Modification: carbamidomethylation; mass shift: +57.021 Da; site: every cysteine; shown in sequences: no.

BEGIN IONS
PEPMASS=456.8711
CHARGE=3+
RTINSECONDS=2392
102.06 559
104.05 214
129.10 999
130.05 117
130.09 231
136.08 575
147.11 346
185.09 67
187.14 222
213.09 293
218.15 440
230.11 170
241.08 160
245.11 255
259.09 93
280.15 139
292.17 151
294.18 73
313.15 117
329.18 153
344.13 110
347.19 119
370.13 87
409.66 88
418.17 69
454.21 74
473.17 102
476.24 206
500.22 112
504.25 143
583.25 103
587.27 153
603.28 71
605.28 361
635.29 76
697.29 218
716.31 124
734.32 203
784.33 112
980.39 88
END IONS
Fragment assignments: 102.06 = Imm-E | 104.05 = Imm-M | 129.10 = y1-H2O | 130.09 = y1-NH3 | 136.08 = Imm-Y | 147.11 = y1 | 185.09 = int(PD-CO) | 213.09 = int(PD) | 218.15 = y2 | 241.08 = int(EE-H2O) | 259.09 = int(EE) | 292.17 = b2 | 329.18 = y3-H2O | 344.13 = int(PDM) | 347.19 = y3 | 473.17 = int(PDME) | 476.24 = y4 | 504.25 = b4 | 587.27 = y5-H2O | 603.28 = y10 2+ | 605.28 = y5 | 635.29 = b5 | 716.31 = y6-H2O | 734.32 = y6 | 980.39 = y8
Best match: YKPDMEEEEAK, 0.99
Modifications: none; Formula: C58H89N13O23S; Monoisotopic mass: 1367.5915 Da; Matched intensity: 76%; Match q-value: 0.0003; Source protein: Proteasome subunit beta (cpsmb7, Q7ZT63); Organism: Gallus gallus; Observed mass: 1367.591 Da; Order taken from the database: none

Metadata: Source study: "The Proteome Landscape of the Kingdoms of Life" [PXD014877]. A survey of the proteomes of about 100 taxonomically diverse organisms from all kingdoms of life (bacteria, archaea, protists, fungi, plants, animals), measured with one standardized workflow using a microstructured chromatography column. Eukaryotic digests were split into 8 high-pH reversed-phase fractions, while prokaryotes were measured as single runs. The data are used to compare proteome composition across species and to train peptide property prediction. Experimental condition: organism: Gallus gallus; fraction: high-pH fraction 7. Digest: trypsin. Spectra were acquired by HCD fragmentation; the instrument was Q Exactive.